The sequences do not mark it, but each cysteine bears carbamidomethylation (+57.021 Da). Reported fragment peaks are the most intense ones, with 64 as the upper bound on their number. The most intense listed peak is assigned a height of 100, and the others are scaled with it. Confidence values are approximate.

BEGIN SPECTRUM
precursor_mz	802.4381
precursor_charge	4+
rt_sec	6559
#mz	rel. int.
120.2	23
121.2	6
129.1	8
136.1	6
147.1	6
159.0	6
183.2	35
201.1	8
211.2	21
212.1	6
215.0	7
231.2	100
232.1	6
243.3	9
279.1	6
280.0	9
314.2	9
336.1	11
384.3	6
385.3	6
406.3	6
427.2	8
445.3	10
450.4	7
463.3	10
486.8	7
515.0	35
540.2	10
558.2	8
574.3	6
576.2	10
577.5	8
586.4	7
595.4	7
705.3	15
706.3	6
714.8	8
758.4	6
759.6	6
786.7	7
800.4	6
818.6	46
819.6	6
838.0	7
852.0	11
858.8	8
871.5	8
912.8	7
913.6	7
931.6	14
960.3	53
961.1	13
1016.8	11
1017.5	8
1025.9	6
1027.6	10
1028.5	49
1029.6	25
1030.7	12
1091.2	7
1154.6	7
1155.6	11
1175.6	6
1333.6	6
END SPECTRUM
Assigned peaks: 147.1: y(1) | 406.3: y(4) | 463.3: y(5) | 576.2: y(6) | 705.3: y(7) | 818.6: y(8) | 931.6: y(9) | 1028.5: y(10) | 1175.6: y(11) | 586.4: b(6) | 758.4: b(8) | 1155.6: b(12) | 852.0: b(16)^2 | 960.3: b(18)^2 | 1016.8: b(19)^2 | 129.1: y(1)-H2O | 201.1: y(2)-NH3 | 445.3: y(5)-H2O | 384.3: b(4)-H2O | 515.0: y(10)^2 or b(5) | 120.2: imm(F) | 136.1: imm(Y) | 706.3: y(7) isotope | 819.6: y(8) isotope | 1029.6: y(10) isotope
Suggested sequence: GKDTIAATGNILRDYLTDLFPILELGTSAK (99%)
Chemical formula: C144H236N36O46
Calculated mass: 3205.7234 Da
Matched intensity: 48%
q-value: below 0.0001

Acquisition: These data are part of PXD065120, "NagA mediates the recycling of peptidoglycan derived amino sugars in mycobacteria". The sample derives from Mycolicibacterium smegmatis. Experimental condition: material: whole cells; medium: Middlebrook 7H9; time: mid-exponential phase (OD600 0.8); genotype: wild type. Proteins were proteolysed with trypsin. Acquisition was done on Orbitrap Fusion. The fragment scans are low resolution (about ±0.5 m/z).